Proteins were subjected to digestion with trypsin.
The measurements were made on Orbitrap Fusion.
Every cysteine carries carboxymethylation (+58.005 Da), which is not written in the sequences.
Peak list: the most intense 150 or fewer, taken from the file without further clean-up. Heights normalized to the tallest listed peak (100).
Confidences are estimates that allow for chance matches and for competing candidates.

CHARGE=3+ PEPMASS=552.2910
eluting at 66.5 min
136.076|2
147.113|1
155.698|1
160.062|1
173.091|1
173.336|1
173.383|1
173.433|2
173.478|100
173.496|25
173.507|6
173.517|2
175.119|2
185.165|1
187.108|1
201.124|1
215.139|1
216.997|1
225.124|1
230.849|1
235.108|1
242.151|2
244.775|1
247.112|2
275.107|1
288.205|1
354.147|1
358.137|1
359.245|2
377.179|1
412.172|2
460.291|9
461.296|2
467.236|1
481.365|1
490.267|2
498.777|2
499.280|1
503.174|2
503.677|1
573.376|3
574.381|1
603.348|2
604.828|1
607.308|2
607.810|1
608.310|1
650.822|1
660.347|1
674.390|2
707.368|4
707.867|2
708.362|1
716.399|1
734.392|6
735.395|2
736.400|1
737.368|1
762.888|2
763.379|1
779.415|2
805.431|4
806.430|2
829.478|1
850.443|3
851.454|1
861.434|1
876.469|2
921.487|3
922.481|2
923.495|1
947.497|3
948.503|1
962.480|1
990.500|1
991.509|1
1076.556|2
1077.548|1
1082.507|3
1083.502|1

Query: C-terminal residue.
Arginine (R)

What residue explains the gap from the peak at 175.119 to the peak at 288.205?
Gap 113.086: leucine or isoleucine (L/I), residue mass 113.084.

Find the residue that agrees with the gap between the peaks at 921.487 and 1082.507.
Measured gap 161.020 versus residue mass 161.015: a match to cysteine (C) with carboxymethylation.

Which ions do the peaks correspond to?
175.12: y1, 288.21: y2, 359.25: y3, 460.29: y4, 573.38: y5, 734.39: y6, 805.43: y7, 876.47: y8, 947.50: y9, 1076.56: y10, 607.31: y11^2+, 650.82: y12^2+, 707.37: y13^2+, 242.15: b2, 779.42: b7, 850.44: b8, 921.49: b9, 1082.51: b10, 762.89: y14-17^2+, 225.12: b2-17, 461.30: y4 13C, 574.38: y5 13C, 607.81: y11^2+ 13C, 608.31: y11^2+ 13C2, 707.87: y13^2+ 13C, 708.36: y13^2+ 13C2, 735.40: y6 13C, 736.40: y6 13C2, 806.43: y7 13C, 948.50: y9 13C, 1083.50: b10 13C

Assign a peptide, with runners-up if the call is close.
LQISHEAAACITALR [99%]

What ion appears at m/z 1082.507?
m/z 1082.507: b10, the first 10 residues (LQISHEAAAC), charge 1+.

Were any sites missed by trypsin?
None.

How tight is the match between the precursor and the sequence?
theoretical_mz=552.2909; error=+0.2 ppm.